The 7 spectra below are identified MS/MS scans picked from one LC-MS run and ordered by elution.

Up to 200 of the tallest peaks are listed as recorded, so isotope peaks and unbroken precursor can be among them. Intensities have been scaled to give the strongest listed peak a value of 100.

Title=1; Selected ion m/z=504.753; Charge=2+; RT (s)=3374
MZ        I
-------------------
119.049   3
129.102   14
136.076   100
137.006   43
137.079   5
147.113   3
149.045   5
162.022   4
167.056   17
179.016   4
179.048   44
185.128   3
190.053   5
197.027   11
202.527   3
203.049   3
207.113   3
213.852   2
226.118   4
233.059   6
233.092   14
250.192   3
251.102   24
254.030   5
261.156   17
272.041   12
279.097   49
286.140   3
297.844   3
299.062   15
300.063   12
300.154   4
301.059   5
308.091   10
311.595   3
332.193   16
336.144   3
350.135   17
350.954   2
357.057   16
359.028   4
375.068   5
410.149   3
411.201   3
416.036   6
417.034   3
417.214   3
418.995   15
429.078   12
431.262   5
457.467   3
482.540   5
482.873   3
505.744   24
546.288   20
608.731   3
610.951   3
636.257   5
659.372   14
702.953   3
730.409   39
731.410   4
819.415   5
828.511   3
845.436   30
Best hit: YDALDVANK - 0.99
Molecular formula: C44H69N11O16
Monoisotopic mass: 1007.4924 Da
Bonds covered: 8 of 8
Measured neutral mass: 1007.491 Da
Assigned peaks: 129.102 is y1-H2O; 136.076 is Y immonium; 137.079 is Y immonium M+1; 147.113 is y1; 185.128 is int AL; 251.102 is a2; 261.156 is y2; 279.097 is b2; 286.140 is int DVA; 300.154 is int DAL; 332.193 is y3; 350.135 is b3; 431.262 is y4; 546.288 is y5; 659.372 is y6; 730.409 is y7; 731.410 is y7 M+1; 845.436 is y8

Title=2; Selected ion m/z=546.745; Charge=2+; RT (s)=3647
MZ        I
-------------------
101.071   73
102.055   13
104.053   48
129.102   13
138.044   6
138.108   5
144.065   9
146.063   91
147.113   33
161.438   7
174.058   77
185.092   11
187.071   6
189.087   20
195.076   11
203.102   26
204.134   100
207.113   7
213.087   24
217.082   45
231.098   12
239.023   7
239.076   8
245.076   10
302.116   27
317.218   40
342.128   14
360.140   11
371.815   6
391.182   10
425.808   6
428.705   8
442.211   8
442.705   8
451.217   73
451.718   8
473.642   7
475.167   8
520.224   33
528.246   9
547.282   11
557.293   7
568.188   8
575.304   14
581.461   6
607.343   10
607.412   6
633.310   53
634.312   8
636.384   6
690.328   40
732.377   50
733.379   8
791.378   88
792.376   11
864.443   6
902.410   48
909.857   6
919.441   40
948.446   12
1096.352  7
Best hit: [+42.0106]-MQTDEEIGK - 0.99
Molecular formula: C44H73N11O19S
Monoisotopic mass: 1091.4805 Da
Bonds covered: 7 of 8
Measured neutral mass: 1091.475 Da
Assigned peaks: 101.071 is Q immonium; 102.055 is E immonium; 104.053 is M immonium; 129.102 is y1-H2O; 146.063 is a1; 147.113 is y1; 174.058 is b1; 189.087 is int TD-CO; 204.134 is y2; 217.082 is int TD; 245.076 is int DE; 302.116 is b2; 317.218 is y3; 451.217 is y8-H2O(2+); 451.718 is y8-H2O(2+) M+1; 475.167 is int TDEE; 557.293 is y5-H2O; 575.304 is y5; 690.328 is y6; 791.378 is y7; 792.376 is y7 M+1; 902.410 is y8-NH3; 919.441 is y8

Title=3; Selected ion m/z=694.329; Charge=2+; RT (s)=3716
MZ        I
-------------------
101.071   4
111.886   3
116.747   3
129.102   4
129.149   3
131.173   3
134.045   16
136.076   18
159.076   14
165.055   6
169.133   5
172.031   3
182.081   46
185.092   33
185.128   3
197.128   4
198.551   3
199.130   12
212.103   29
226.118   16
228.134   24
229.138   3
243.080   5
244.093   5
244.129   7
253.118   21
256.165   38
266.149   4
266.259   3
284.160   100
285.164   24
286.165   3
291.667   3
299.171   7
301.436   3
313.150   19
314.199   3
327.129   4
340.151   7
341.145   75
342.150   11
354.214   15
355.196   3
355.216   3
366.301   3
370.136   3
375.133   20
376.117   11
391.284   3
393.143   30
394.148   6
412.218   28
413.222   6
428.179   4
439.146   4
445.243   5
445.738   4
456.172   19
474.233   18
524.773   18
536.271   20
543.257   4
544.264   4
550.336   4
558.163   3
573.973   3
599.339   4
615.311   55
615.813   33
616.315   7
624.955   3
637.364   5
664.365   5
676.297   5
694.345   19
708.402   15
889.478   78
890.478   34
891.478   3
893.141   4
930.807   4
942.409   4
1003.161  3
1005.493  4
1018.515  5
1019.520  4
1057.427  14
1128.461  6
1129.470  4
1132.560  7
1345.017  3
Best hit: [+43.0058]-DPNEPQKPVSAY - 0.99
Molecular formula: C60H90N16O22
Monoisotopic mass: 1386.6416 Da
Bonds covered: 9 of 11
Measured neutral mass: 1386.643 Da
Assigned peaks: 101.071 is Q immonium; 136.076 is Y immonium; 182.081 is y1; 253.118 is y2; 266.149 is int PVS-H2O; 284.160 is int PVS; 285.164 is int PVS M+1; 286.165 is int PVS M+2; 340.151 is y3; 341.145 is int PNE; 342.150 is int PNE M+1; 354.214 is int PQK; 355.196 is int PVSA; 355.216 is int PQK M+1; 370.136 is b3; 445.243 is y8(2+); 536.271 is y5; 550.336 is int PQKPV; 615.311 is y11(2+); 615.813 is y11(2+) M+1; 616.315 is y11(2+) M+2; 637.364 is int PQKPVS; 664.365 is y6; 889.478 is y8; 890.478 is y8 M+1; 891.478 is y8 M+2; 1018.515 is y9; 1019.520 is y9 M+1; 1132.560 is y10

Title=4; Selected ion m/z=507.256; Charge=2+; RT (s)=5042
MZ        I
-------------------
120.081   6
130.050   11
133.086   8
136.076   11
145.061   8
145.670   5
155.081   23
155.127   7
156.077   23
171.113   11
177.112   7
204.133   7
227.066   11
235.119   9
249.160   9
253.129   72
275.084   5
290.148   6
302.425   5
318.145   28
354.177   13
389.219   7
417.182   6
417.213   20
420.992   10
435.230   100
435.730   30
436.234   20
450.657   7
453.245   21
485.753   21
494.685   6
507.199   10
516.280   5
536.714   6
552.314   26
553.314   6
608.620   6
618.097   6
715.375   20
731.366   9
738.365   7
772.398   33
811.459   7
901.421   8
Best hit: [+43.0058]-TPGYVVTPH - 0.99
Molecular formula: C46H68N12O14
Monoisotopic mass: 1012.4978 Da
Bonds covered: 8 of 8
Measured neutral mass: 1012.497 Da
Assigned peaks: 136.076 is Y immonium; 145.061 is b1; 155.081 is int PG; 156.077 is y1; 235.119 is y2-H2O; 253.129 is y2; 318.145 is int PGY; 354.177 is y3; 417.213 is int PGYV; 435.230 is y8(2+); 435.730 is y8(2+) M+1; 436.234 is y8(2+) M+2; 453.245 is y4; 516.280 is int PGYVV; 552.314 is y5; 553.314 is y5 M+1; 715.375 is y6; 772.398 is y7

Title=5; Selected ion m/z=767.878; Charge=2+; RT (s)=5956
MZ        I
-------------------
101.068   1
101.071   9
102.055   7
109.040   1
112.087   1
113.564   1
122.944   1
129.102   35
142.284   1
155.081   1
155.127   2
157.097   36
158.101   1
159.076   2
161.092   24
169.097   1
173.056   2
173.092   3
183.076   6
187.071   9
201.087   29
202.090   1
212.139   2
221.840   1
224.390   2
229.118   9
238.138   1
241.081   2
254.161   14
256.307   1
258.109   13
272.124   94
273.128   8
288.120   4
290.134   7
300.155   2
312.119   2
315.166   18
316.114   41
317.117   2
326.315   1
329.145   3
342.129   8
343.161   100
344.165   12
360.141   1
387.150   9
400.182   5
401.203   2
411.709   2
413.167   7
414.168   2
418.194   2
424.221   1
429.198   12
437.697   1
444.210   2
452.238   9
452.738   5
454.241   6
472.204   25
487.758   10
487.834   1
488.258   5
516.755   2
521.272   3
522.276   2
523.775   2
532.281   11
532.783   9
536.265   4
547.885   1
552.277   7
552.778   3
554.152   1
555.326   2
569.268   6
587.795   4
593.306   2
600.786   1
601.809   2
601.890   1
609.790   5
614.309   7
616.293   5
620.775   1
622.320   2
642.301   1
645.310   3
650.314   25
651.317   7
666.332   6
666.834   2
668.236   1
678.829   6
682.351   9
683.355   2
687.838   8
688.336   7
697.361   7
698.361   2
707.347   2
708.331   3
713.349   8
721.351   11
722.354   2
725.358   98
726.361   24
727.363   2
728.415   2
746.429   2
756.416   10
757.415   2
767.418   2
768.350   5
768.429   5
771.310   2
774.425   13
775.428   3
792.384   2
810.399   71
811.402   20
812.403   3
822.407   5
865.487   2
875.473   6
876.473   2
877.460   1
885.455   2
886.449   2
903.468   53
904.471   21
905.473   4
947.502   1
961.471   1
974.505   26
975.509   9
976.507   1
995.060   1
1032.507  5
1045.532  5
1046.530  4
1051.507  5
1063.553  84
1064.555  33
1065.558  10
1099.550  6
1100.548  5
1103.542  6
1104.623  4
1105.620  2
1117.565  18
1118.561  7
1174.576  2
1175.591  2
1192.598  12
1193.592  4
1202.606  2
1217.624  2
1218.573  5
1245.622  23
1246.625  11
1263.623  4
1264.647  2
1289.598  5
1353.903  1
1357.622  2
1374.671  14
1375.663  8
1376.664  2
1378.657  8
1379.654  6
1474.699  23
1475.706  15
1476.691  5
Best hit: [+43.0058]-LDAEPRPPPTQEAA - 0.99
Molecular formula: C65H103N19O24
Monoisotopic mass: 1533.7423 Da
Bonds covered: 10 of 13
Measured neutral mass: 1533.741 Da
Assigned peaks: 101.071 is Q immonium; 102.055 is E immonium; 112.087 is R-NH3 immonium; 129.102 is a1; 157.097 is b1; 158.101 is b1 M+1; 159.076 is int DA-CO; 161.092 is y2; 173.092 is int AE-CO; 183.076 is int AE-H2O; 187.071 is int DA; 201.087 is int AE; 202.090 is int AE M+1; 254.161 is int PR; 258.109 is int QE; 272.124 is b2; 273.128 is b2 M+1; 290.134 is y3; 315.166 is a3; 316.114 is int DAE; 317.117 is int DAE M+1; 329.145 is int QEA; 343.161 is b3; 344.165 is b3 M+1; 400.182 is y4-H2O; 411.709 is b7(2+); 413.167 is int DAEP; 414.168 is int DAEP M+1; 418.194 is y4; 424.221 is int PPTQ; 444.210 is a4; 454.241 is int AEPR; 472.204 is b4; 521.272 is int PPPTQ; 522.276 is int PPPTQ M+1; 532.281 is y10(2+); 532.783 is y10(2+) M+1; 587.795 is y11-H2O(2+); 614.309 is b11-H2O(2+); 616.293 is y6; 650.314 is int PPPTQE; 651.317 is int PPPTQE M+1; 678.829 is b12-H2O(2+); 687.838 is b12(2+); 688.336 is b12(2+) M+1; 697.361 is a6; 698.361 is a6 M+1; 707.347 is b6-H2O; 708.331 is b6-NH3; 713.349 is y7; 725.358 is b6; 726.361 is b6 M+1; 727.363 is b6 M+2; 792.384 is y8-H2O; 810.399 is y8; 811.402 is y8 M+1; 812.403 is y8 M+2; 822.407 is b7; 1063.553 is y10; 1064.555 is y10 M+1; 1065.558 is y10 M+2; 1099.550 is b10-H2O; 1100.548 is b10-H2O M+1; 1117.565 is b10; 1118.561 is b10 M+1; 1174.576 is y11-H2O; 1192.598 is y11; 1193.592 is y11 M+1; 1217.624 is a11; 1245.622 is b11; 1246.625 is b11 M+1; 1263.623 is y12; 1374.671 is b12; 1378.657 is y13; 1379.654 is y13 M+1

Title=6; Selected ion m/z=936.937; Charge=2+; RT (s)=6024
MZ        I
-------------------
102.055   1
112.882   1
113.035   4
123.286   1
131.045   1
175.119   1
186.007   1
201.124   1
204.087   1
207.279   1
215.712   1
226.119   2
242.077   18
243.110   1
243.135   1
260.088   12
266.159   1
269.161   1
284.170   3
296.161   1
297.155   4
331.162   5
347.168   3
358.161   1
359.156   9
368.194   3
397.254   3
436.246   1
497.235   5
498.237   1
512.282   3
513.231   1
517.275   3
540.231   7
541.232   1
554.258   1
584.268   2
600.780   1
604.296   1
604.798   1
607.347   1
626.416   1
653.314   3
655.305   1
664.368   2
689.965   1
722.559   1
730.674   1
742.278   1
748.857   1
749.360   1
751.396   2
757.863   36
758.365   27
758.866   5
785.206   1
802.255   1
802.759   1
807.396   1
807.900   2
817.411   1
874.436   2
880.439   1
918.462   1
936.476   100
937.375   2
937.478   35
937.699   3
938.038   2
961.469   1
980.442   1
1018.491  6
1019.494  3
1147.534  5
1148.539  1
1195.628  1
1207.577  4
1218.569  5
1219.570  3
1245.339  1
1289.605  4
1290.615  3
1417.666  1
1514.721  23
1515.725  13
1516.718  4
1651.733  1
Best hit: [+43.0058]-SEVPGAAAEGSGGSGVGIGDR - 0.99
Molecular formula: C74H121N25O32
Monoisotopic mass: 1871.8609 Da
Bonds covered: 15 of 20
Measured neutral mass: 1871.859 Da
Assigned peaks: 102.055 is E immonium; 131.045 is b1; 175.119 is y1; 226.119 is int PGA; 242.077 is b2-H2O; 260.088 is b2; 297.155 is int PGAA; 331.162 is a3; 347.168 is y3; 359.156 is b3; 368.194 is int PGAAA; 497.235 is int PGAAAE; 498.237 is int PGAAAE M+1; 513.231 is b5; 517.275 is y5; 584.268 is b6; 600.780 is y14-H2O(2+); 655.305 is b7; 748.857 is y18-H2O(2+); 749.360 is y18-H2O(2+) M+1; 757.863 is y18(2+); 758.365 is y18(2+) M+1; 758.866 is y18(2+) M+2; 807.396 is y19(2+); 807.900 is y19(2+) M+1; 817.411 is y9; 874.436 is y10; 961.469 is y11; 1018.491 is y12; 1019.494 is y12 M+1; 1147.534 is y13; 1148.539 is y13 M+1; 1218.569 is y14; 1219.570 is y14 M+1; 1289.605 is y15; 1290.615 is y15 M+1; 1417.666 is y17; 1514.721 is y18; 1515.725 is y18 M+1; 1516.718 is y18 M+2

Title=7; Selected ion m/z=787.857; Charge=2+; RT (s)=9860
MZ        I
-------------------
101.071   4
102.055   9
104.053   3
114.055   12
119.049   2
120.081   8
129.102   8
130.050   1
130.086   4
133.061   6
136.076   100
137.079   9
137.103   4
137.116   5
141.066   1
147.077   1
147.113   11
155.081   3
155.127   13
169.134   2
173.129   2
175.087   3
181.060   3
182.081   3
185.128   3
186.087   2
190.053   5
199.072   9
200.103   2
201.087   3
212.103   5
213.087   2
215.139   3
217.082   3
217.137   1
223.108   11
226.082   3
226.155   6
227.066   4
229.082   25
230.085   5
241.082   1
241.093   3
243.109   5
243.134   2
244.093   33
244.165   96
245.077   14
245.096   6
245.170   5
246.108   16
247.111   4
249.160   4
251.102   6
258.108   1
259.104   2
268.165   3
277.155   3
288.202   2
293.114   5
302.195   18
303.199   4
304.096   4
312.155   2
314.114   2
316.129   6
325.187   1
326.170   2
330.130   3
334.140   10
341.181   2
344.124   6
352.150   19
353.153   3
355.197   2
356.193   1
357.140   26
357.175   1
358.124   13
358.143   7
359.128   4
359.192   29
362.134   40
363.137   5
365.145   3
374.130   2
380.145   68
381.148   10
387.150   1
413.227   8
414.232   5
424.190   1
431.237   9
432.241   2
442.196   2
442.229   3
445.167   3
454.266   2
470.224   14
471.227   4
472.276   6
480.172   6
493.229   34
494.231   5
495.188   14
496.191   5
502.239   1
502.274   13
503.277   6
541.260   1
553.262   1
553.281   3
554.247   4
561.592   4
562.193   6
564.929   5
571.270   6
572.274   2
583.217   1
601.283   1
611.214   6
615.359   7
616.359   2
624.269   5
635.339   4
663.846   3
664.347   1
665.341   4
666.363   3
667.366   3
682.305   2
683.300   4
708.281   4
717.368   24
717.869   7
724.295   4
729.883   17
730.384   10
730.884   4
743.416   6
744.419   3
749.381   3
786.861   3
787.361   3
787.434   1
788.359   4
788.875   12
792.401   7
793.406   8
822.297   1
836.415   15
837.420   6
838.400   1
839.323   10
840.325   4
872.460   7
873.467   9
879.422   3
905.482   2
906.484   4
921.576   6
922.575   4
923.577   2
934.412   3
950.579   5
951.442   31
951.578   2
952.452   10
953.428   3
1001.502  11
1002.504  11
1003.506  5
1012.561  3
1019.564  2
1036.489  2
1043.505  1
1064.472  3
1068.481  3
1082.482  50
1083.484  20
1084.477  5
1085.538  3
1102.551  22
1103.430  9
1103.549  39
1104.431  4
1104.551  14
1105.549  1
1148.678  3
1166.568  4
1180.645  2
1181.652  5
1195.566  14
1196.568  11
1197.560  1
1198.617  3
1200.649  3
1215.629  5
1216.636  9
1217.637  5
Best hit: [+42.0106]-SSYLMDSNYIDPK - 0.99
Molecular formula: C69H103N15O25S
Monoisotopic mass: 1573.6970 Da
Bonds covered: 12 of 12
Measured neutral mass: 1573.699 Da
Assigned peaks: 102.055 is a1; 104.053 is M immonium; 129.102 is y1-H2O; 130.050 is b1; 130.086 is y1-NH3; 136.076 is Y immonium; 137.079 is Y immonium M+1; 147.113 is y1; 199.072 is b2-H2O; 213.087 is int DP; 217.082 is b2; 223.108 is int SY-CO; 226.155 is y2-H2O; 244.165 is y2; 245.170 is y2 M+1; 249.160 is int YL-CO; 251.102 is int SY; 277.155 is int YL; 326.170 is int IDP; 341.181 is y3-H2O; 352.150 is a3; 353.153 is a3 M+1; 359.192 is y3; 362.134 is b3-H2O; 363.137 is b3-H2O M+1; 365.145 is int SNY; 380.145 is b3; 381.148 is b3 M+1; 454.266 is y4-H2O; 472.276 is y4; 480.172 is int DSNY; 493.229 is b4; 494.231 is b4 M+1; 624.269 is b5; 635.339 is y5; 749.381 is y6; 836.415 is y7; 837.420 is y7 M+1; 934.412 is y8-NH3; 951.442 is y8; 952.452 is y8 M+1; 1064.472 is y9-H2O; 1082.482 is y9; 1083.484 is y9 M+1; 1103.430 is b9; 1104.431 is b9 M+1; 1195.566 is y10; 1196.568 is y10 M+1

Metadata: Sample from Homo sapiens. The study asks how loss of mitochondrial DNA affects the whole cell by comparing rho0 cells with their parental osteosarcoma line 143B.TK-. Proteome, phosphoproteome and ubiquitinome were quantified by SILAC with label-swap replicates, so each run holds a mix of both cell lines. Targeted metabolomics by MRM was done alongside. Recorded for this sample: material: cells; strain: 143B.TK- and its rho0 derivative (mixed); method: SILAC labelling, Q Exactive; silac mix: rho0 cells versus parental 143B.TK- cells. Fragmentation was carried out by HCD.